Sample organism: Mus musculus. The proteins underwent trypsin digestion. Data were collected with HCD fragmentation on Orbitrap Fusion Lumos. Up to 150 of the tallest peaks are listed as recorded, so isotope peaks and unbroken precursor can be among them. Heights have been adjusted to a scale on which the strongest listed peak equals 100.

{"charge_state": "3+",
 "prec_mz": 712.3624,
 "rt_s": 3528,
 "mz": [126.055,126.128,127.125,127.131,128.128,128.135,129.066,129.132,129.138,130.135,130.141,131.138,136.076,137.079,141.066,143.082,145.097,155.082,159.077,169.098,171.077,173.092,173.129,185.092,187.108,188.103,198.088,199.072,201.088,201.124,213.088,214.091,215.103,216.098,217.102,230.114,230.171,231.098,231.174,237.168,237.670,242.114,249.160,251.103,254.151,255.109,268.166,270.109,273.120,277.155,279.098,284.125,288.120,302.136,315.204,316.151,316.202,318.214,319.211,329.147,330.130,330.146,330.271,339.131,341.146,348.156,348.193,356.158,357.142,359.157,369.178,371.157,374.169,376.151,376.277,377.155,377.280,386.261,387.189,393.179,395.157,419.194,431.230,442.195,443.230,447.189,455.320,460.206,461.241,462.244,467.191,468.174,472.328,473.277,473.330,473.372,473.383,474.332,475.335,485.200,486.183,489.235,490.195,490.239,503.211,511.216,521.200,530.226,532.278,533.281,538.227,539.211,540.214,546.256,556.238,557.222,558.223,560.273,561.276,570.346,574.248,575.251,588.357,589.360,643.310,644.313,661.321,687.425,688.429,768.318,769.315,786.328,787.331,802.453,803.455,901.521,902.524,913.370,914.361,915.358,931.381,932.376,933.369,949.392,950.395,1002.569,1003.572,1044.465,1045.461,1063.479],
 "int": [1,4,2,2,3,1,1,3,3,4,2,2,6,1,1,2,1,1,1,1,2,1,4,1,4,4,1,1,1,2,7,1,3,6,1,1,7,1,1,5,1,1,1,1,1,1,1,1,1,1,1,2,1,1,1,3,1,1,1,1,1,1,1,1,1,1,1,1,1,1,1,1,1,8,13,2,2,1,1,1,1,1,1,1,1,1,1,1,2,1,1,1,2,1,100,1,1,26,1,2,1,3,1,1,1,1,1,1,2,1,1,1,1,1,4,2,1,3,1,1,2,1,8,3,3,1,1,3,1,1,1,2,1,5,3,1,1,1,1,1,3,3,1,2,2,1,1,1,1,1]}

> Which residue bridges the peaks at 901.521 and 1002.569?
Gap of 101.048 observed, consistent with residue mass 101.048 for threonine (T).

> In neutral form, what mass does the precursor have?
M = (m/z − 1.00728) × 3 = 2134.065 Da.

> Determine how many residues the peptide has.
Residue count: 18.

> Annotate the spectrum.
y1	376.277
y2	473.330
y2++	237.168
y3	588.357
y4	687.425
y5	802.453
y6	901.521
y7	1002.569
b2	216.098
b3	273.120
b4	374.169
b5	503.211
b6	574.248
b8	786.328
b9	949.392
y2-H2O	455.320
y3-H2O	570.346
b2-H2O	198.088
b2-NH3	199.072
b3-H2O	255.109
b4-H2O	356.158
b4-NH3	357.142
b5-H2O	485.200
b5-NH3	486.183
b6-H2O	556.238
b6-NH3	557.222
b8-H2O	768.318
b9-H2O	931.381
b10-H2O	1044.465
a2	188.103
a6	546.256
internal-TG-H2O	141.066
internal-AT-CO	145.097
internal-AT-H2O	155.082
internal-TG	159.077
internal-AP	169.098
internal-AT	173.092
internal-TV-CO	173.129
internal-PD-CO	185.092
internal-VD-CO	187.108
internal-EA	201.088
internal-TV	201.124
internal-PD	213.088
internal-VD	215.103
internal-TE	231.098
internal-YL-CO	249.160
internal-DY-CO	251.103
internal-GTE-H2O	270.109
internal-YL	277.155
internal-DY	279.098
internal-APD	284.125
internal-GTE	288.120
internal-TEA	302.136
internal-TVD	316.151
internal-DVD	330.130
internal-YLA	348.193
internal-GTEA	359.157
internal-PDY	376.151
internal-ATVD	387.189
internal-APDY	447.189
internal-PDYL	489.235
internal-PDYLA	560.273
internal-PDYLAT	661.321
Imm-Y	136.076
cleaved tag	230.171
reporter	126.128
reporter	127.125
reporter	127.131
reporter	128.128
reporter	128.135
reporter	129.132
reporter	129.138
reporter	130.135
reporter	130.141
reporter	131.138
Imm-Y isotope	137.079
internal-PD isotope	214.091
b2 isotope	217.102
cleaved tag isotope	231.174
y2++ isotope	237.670
internal-PDY isotope	377.155
y1 isotope	377.280
y2 isotope	474.332
y2 2nd isotope	475.335
internal-PDYL isotope	490.239
b6-NH3 isotope	558.223
internal-PDYLA isotope	561.276
b6 isotope	575.251
y3 isotope	589.360
y4 isotope	688.429
b8-H2O isotope	769.315
b8 isotope	787.331
y5 isotope	803.455
y6 isotope	902.524
b9-H2O isotope	932.376
b9 isotope	950.395
y7 isotope	1003.572

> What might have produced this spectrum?
  NTGTEAPDYLATVDVDPK(tmt)	0.99